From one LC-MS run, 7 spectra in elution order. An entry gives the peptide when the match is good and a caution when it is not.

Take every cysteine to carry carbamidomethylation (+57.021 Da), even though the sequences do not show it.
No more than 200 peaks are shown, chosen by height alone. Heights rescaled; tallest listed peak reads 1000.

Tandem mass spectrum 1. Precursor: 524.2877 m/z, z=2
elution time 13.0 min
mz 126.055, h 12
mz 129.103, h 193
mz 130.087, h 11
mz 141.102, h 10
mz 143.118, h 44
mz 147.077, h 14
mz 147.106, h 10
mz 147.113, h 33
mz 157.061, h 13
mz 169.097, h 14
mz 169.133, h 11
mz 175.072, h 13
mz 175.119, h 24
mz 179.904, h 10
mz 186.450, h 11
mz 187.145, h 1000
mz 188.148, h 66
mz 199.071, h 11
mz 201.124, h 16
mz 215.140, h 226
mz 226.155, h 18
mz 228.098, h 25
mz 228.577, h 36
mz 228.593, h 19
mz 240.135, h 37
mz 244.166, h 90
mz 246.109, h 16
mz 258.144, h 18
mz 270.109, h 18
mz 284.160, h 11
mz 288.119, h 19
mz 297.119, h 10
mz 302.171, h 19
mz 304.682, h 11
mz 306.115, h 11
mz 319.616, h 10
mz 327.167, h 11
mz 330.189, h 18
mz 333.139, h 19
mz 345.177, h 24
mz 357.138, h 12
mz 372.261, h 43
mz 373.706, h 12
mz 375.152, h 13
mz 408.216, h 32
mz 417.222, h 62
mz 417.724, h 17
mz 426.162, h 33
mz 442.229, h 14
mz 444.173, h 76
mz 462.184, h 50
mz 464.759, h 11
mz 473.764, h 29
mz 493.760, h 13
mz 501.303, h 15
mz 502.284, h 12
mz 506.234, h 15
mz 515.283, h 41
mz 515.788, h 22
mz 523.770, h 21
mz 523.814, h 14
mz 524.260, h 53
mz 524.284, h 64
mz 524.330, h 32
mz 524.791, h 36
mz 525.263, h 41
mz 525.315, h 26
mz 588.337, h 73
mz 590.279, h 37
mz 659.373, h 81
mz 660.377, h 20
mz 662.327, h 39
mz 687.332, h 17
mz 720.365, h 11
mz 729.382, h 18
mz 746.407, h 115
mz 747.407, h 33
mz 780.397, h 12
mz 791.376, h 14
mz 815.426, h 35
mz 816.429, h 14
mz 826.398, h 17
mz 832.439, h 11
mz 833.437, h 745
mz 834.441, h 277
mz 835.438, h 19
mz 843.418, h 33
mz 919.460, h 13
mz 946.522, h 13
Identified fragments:
m/z 147.113: y1 +K
m/z 244.166: y2 +P
m/z 372.261: y3 +K
m/z 501.303: y4 +E
m/z 588.337: y5 +S
m/z 659.373: y6 +A
m/z 330.189: y6^2+
m/z 746.407: y7 +S
m/z 373.706: y7^2+
m/z 833.437: y8 +S
m/z 417.222: y8^2+
m/z 946.522: y9 +L
m/z 473.764: y9^2+
m/z 215.140: b2 +TL
m/z 302.171: b3 +S
m/z 129.103: y1-18
m/z 130.087: y1-17
m/z 226.155: y2-18
m/z 729.382: y7-17
m/z 815.426: y8-18
m/z 408.216: y8-18^2+
m/z 464.759: y9-18^2+
m/z 284.160: b3-18
m/z 442.229: b5-18
m/z 187.145: a2
m/z 515.283: precursor-18^2+
m/z 147.077: internal-SS-28
m/z 157.061: internal-SS-18
m/z 175.072: internal-SS
m/z 201.124: internal-LS
m/z 228.098: internal-SSA-18
m/z 240.135: internal-EK-18
m/z 246.109: internal-SSA
m/z 258.144: internal-EK
m/z 270.109: internal-ASE-18
m/z 288.119: internal-ASE
m/z 327.167: internal-SEK-18
m/z 333.139: internal-SSAS
m/z 345.177: internal-SEK
m/z 375.152: internal-SASE
m/z 188.148: a2 iso1
m/z 417.724: y8^2+ iso1
m/z 515.788: precursor-18^2+ iso1
m/z 660.377: y6 iso1
m/z 747.407: y7 iso1
m/z 816.429: y8-18 iso1
m/z 834.441: y8 iso1
m/z 835.438: y8 iso2
Interpretation: TLSSASEKPK, 99%
Molecular formula: C44H78N12O17
Backbone bonds with an ion: 9 of 9
Taxon: Homo sapiens
Order not fixed by the main ion series: none

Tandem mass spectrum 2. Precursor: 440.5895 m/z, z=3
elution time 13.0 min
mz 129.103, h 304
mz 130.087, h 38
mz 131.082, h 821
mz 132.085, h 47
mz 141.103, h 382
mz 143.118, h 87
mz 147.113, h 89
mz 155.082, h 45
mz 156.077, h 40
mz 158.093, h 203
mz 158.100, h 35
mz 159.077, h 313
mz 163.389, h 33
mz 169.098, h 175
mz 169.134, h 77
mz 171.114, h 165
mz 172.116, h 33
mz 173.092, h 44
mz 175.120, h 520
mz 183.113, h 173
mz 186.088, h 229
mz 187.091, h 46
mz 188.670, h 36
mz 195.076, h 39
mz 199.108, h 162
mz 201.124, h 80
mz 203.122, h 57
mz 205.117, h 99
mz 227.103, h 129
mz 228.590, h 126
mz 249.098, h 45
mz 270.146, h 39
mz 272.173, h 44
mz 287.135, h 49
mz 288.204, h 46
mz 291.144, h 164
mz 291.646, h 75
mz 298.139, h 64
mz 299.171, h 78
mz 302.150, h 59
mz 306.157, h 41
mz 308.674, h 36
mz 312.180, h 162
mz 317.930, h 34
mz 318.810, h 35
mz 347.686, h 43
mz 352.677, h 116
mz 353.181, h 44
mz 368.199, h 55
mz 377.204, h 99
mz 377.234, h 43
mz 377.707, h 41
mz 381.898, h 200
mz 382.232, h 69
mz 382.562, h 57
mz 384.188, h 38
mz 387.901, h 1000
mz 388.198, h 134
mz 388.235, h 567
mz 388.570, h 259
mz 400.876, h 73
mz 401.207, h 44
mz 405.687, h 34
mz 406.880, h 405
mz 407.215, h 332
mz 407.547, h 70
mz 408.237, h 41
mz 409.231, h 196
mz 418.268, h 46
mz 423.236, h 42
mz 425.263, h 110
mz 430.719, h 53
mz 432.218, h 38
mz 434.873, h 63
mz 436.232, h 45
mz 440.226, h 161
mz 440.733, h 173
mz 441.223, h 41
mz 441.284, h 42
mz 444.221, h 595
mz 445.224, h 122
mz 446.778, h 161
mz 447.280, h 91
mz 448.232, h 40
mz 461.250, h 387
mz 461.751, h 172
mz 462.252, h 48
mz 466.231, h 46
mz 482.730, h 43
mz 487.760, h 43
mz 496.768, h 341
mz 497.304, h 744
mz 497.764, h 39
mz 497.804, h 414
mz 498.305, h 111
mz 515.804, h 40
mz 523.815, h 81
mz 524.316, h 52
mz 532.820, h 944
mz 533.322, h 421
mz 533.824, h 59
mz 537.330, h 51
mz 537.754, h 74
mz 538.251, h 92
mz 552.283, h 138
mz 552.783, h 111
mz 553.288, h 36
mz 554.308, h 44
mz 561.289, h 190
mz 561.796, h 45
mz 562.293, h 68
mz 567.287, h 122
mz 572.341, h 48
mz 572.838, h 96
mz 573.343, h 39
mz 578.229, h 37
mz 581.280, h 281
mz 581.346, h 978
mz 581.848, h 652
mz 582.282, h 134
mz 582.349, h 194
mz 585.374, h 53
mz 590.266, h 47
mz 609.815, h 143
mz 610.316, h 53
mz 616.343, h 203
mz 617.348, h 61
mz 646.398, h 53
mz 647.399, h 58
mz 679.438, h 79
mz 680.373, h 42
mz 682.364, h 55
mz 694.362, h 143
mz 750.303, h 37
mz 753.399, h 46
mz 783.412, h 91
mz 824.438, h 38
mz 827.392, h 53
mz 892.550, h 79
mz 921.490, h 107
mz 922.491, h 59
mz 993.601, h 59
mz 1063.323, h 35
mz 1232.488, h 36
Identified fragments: -
Interpretation: no confident match

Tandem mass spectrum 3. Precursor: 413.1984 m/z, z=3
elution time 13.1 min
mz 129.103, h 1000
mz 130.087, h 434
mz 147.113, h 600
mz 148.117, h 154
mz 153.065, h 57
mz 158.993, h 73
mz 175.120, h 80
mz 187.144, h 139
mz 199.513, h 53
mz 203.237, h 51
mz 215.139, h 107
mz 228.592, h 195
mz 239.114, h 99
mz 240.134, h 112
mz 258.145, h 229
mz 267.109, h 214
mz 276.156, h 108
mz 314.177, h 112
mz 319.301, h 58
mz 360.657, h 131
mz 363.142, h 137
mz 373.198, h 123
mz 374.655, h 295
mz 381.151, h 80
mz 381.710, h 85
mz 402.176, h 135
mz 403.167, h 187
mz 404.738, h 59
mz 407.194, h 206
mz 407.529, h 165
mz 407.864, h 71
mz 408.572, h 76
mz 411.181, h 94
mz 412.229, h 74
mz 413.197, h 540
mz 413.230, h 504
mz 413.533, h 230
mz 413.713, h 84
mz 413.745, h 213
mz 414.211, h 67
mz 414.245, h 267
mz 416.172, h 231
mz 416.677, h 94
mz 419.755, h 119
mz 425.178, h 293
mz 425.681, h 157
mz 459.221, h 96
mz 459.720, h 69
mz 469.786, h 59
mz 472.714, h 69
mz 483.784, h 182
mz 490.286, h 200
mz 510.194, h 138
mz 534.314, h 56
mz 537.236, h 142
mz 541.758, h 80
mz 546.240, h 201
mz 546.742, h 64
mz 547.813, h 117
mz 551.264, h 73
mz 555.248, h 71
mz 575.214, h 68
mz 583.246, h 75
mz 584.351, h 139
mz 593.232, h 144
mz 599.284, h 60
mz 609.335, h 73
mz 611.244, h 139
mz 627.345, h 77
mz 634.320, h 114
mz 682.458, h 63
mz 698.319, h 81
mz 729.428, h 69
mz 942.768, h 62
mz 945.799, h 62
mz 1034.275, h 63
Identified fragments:
m/z 147.113: y1 +K
m/z 276.156: y2 +E
m/z 490.286: y4 +TL
m/z 627.345: y5 +H
m/z 314.177: y5^2+
m/z 267.109: b2 +HE
m/z 381.151: b3 +N
m/z 510.194: b4 +E
m/z 611.244: b5 +T
m/z 374.655: b6^2+ +H
m/z 425.178: b7^2+ +T
m/z 546.240: b9^2+ +LE
m/z 129.103: y1-18
m/z 130.087: y1-17
m/z 258.145: y2-18
m/z 609.335: y5-18
m/z 541.758: y9-18^2+
m/z 363.142: b3-18
m/z 593.232: b5-18
m/z 416.172: b7-18^2+
m/z 472.714: b8-18^2+
m/z 537.236: b9-18^2+
m/z 239.114: a2
m/z 583.246: a5
m/z 407.194: precursor-18^3+
m/z 413.197: precursor^3+
m/z 187.144: internal-TL-28
m/z 215.139: internal-TL
m/z 148.117: y1 iso1
m/z 407.529: precursor-18^3+ iso1
m/z 407.864: precursor-18^3+ iso2
m/z 413.533: precursor^3+ iso1
m/z 416.677: b7-18^2+ iso1
m/z 425.681: b7^2+ iso1
m/z 546.742: b9^2+ iso1
Interpretation: HENETHTLEK, 99%
Molecular formula: C51H80N16O20
Backbone bonds with an ion: 8 of 9
Taxon: Homo sapiens
Order not fixed by the main ion series: H1-E2

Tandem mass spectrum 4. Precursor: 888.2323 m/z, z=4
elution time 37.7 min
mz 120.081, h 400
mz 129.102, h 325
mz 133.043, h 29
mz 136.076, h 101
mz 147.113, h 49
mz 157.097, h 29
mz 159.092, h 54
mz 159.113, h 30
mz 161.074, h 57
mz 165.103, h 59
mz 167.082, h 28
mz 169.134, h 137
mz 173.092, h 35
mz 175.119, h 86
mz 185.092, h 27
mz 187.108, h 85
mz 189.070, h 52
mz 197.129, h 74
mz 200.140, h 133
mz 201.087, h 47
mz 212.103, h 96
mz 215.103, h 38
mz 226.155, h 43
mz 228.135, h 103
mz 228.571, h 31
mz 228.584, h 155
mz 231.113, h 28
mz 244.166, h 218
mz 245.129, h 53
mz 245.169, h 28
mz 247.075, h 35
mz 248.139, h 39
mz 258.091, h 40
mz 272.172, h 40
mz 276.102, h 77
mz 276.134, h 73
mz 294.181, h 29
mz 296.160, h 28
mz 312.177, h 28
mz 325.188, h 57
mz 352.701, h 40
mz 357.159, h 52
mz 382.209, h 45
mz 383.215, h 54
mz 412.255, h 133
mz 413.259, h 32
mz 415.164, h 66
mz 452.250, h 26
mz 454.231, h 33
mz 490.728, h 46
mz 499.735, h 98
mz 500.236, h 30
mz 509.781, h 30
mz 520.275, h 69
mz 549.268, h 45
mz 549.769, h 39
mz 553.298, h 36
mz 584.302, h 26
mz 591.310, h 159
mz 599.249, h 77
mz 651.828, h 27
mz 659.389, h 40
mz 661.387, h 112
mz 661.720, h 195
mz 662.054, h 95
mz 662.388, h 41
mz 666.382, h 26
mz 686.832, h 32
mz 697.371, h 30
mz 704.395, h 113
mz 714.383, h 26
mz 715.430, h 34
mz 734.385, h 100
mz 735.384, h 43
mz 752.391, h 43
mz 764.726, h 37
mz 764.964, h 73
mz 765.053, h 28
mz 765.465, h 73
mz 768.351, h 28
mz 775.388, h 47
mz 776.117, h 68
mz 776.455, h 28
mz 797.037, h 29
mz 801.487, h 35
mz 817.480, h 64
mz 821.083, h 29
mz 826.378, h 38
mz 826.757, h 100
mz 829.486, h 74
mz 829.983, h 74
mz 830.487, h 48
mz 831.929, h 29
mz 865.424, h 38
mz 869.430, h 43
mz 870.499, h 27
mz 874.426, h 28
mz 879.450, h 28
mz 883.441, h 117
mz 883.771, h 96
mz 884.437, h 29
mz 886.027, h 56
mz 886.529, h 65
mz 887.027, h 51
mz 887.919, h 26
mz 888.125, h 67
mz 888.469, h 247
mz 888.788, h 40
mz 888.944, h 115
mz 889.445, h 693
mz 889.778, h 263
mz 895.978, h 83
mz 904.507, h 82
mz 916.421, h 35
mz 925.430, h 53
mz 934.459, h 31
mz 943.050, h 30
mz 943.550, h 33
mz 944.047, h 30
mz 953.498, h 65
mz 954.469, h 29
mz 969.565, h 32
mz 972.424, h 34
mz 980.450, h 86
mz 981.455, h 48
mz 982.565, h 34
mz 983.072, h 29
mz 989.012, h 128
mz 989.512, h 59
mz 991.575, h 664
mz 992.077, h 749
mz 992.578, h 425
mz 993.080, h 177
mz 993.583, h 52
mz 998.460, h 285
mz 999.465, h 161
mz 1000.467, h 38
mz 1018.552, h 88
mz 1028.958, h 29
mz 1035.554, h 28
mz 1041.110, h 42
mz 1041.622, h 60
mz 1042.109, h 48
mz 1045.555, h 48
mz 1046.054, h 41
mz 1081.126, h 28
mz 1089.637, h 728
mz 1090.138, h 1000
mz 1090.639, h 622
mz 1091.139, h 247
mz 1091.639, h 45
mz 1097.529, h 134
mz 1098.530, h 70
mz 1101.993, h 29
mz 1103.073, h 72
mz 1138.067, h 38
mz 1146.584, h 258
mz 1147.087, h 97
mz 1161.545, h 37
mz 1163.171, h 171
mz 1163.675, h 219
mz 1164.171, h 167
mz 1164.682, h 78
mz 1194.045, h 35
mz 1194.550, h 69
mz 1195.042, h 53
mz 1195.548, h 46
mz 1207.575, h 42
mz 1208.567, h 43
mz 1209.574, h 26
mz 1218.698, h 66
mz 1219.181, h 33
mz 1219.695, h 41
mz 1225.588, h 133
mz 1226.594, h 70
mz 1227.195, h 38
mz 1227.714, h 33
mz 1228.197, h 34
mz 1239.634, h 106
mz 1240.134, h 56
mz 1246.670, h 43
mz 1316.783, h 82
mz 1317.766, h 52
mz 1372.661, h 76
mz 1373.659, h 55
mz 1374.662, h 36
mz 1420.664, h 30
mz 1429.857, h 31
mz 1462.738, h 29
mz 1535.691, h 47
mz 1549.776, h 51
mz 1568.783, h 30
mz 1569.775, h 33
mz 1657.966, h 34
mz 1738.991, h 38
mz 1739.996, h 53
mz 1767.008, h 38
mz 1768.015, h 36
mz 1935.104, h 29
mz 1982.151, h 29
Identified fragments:
m/z 147.113: y1 +K
m/z 244.166: y2 +P
m/z 412.255: y4 +PA
m/z 1429.857: y14
m/z 715.430: y14^2+
m/z 764.964: y15^2+ +V
m/z 1657.966: y16 +E
m/z 829.486: y16^2+
m/z 886.027: y17^2+ +L
m/z 943.050: y18^2+ +N
m/z 1982.151: y19 +P
m/z 991.575: y19^2+
m/z 661.387: y19^3+
m/z 1041.110: y20^2+ +V
m/z 1089.637: y21^2+ +P
m/z 1163.171: y22^2+ +F
m/z 1227.195: y23^2+ +Q
m/z 1018.552: y29^3+
m/z 201.087: b2 +EA
m/z 584.302: b6
m/z 752.391: b8 +PA
m/z 883.441: b9 +M
m/z 998.460: b10 +D
m/z 499.735: b10^2+
m/z 1097.529: b11 +V
m/z 549.268: b11^2+
m/z 1225.588: b12 +Q
m/z 1372.661: b13 +F
m/z 686.832: b13^2+
m/z 1568.783: b15 +PV
m/z 129.102: y1-18
m/z 226.155: y2-18
m/z 982.565: y19-18^2+
m/z 1081.126: y21-17^2+
m/z 1218.698: y23-17^2+
m/z 382.209: b4-18
m/z 734.385: b8-18
m/z 865.424: b9-18
m/z 980.450: b10-18
m/z 490.728: b10-18^2+
m/z 1207.575: b12-18
m/z 1208.567: b12-17
m/z 173.092: a2
m/z 157.097: internal-PS-28
m/z 167.082: internal-PS-18
m/z 169.134: internal-PV-28
m/z 185.092: internal-PS
m/z 187.108: internal-DV-28
m/z 197.129: internal-PV
m/z 200.140: internal-AK
m/z 212.103: internal-PN
m/z 215.103: internal-DV
m/z 228.135: internal-VQ
m/z 245.129: internal-FP
m/z 247.075: internal-MD
m/z 248.139: internal-QF-28
m/z 276.134: internal-QF
m/z 294.181: internal-PVP
m/z 325.188: internal-PNL
m/z 415.164: internal-PAMD
m/z 454.231: internal-PNLE
m/z 553.298: internal-PNLEV
m/z 599.249: internal-PSPAMD
m/z 666.382: internal-PNLEVL
m/z 120.081: Imm-F
m/z 245.169: y2 iso1
m/z 413.259: y4 iso1
m/z 500.236: b10^2+ iso1
m/z 549.769: b11^2+ iso1
m/z 661.720: y19^3+ iso1
m/z 662.054: y19^3+ iso2
m/z 662.388: y19^3+ iso3
m/z 735.384: b8-18 iso1
m/z 765.465: y15^2+ iso1
m/z 829.983: y16^2+ iso1
m/z 830.487: y16^2+ iso2
m/z 884.437: b9 iso1
m/z 886.529: y17^2+ iso1
m/z 887.027: y17^2+ iso2
m/z 943.550: y18^2+ iso1
m/z 944.047: y18^2+ iso2
m/z 981.455: b10-18 iso1
m/z 983.072: y19-18^2+ iso1
m/z 992.077: y19^2+ iso1
m/z 992.578: y19^2+ iso2
m/z 993.080: y19^2+ iso3
m/z 999.465: b10 iso1
m/z 1000.467: b10 iso2
m/z 1090.138: y21^2+ iso1
m/z 1090.639: y21^2+ iso2
m/z 1091.139: y21^2+ iso3
m/z 1098.530: b11 iso1
m/z 1163.675: y22^2+ iso1
m/z 1164.171: y22^2+ iso2
m/z 1164.682: y22^2+ iso3
m/z 1209.574: b12-17 iso1
m/z 1226.594: b12 iso1
m/z 1373.659: b13 iso1
m/z 1374.662: b13 iso2
m/z 1569.775: b15 iso1
Interpretation: EAAKPSPAMDVQFPVPNLEVLPRPPVVASTPAPK, 99%
Molecular formula: C162H261N41O46S
Backbone bonds with an ion: 19 of 33
Taxon: Homo sapiens
Order not fixed by the main ion series: E1-A2, A3-P5, P7-A8, L21-T30, P31-A32

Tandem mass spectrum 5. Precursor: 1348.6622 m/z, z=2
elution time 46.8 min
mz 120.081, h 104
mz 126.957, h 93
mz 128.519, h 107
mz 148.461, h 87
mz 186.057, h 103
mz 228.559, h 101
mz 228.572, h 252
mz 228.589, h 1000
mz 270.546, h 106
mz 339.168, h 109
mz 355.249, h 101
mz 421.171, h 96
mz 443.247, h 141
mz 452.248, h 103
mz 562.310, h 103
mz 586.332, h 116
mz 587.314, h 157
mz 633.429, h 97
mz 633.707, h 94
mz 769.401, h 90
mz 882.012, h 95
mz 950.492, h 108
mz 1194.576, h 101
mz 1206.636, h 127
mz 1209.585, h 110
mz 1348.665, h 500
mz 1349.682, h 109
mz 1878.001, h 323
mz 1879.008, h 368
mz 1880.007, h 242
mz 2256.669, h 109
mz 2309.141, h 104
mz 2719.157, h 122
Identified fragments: -
Interpretation: unidentified

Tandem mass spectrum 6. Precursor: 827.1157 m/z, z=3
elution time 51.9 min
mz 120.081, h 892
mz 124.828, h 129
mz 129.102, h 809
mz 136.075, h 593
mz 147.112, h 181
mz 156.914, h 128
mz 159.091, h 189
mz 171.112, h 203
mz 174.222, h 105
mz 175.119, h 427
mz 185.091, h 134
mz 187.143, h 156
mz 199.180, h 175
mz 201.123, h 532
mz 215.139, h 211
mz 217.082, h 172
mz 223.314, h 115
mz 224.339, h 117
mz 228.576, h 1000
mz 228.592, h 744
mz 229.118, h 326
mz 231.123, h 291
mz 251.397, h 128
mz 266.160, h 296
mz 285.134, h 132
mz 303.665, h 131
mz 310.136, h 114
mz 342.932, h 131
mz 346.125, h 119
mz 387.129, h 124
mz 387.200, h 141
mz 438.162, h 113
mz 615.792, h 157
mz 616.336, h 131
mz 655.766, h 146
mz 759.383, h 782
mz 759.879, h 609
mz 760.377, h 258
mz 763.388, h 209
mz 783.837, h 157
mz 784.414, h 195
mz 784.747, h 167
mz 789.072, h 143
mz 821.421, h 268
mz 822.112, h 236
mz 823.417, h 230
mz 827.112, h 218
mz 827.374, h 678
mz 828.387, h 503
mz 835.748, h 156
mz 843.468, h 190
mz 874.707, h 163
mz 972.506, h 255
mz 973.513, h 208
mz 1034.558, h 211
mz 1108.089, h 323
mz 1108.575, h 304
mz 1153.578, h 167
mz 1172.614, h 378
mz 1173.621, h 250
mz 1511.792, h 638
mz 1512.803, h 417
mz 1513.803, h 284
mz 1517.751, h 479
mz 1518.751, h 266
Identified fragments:
m/z 175.119: y1 +R
m/z 616.336: y5
m/z 843.468: y7 +VQ
m/z 972.506: y8 +E
m/z 1172.614: y10 +SL
m/z 1511.792: y13 +PEL
m/z 784.414: y21^3+
m/z 266.160: b2 +KH
m/z 823.417: b8-17
m/z 821.421: precursor-17^3+
m/z 827.112: precursor^3+
m/z 120.081: Imm-F
m/z 784.747: y21^3+ iso1
m/z 973.513: y8 iso1
m/z 1173.621: y10 iso1
m/z 1512.803: y13 iso1
m/z 1513.803: y13 iso2
Interpretation: KHFGAVEAKPELSLEVQLQAER, 90%
Molecular formula: C110H179N31O34
Backbone bonds with an ion: 8 of 21
Taxon: Homo sapiens
Order not fixed by the main ion series: F3-K9, P10-L12, S13-L14, V16-Q17, L18-E21

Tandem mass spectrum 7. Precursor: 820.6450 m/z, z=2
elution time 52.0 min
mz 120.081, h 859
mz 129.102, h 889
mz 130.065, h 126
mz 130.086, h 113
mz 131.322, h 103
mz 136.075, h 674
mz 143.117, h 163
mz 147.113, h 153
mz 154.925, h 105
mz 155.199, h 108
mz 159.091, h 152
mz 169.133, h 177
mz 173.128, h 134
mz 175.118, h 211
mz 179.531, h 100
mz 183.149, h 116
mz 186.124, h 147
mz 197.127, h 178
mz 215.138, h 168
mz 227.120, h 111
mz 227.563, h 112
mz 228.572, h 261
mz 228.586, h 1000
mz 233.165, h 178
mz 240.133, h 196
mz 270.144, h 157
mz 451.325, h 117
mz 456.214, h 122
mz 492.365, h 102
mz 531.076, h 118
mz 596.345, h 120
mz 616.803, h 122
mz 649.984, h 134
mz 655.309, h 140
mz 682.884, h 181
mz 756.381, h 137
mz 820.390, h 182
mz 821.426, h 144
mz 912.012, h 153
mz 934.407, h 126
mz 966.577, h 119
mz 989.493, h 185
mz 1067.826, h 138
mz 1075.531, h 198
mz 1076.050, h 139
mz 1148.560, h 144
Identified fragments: -
Interpretation: no reliable match

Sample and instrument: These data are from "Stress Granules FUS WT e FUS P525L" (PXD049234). The sample was taken from Homo sapiens. Sample conditions: material: stress granule immunoprecipitate; genotype: FUS P525L; treatment: anti-GFP pull-down (GFP-G3BP1); stress: sodium arsenite 0.5 mM. Proteolytic enzyme: trypsin. Recorded with HCD fragmentation (instrument: Orbitrap Exploris 480).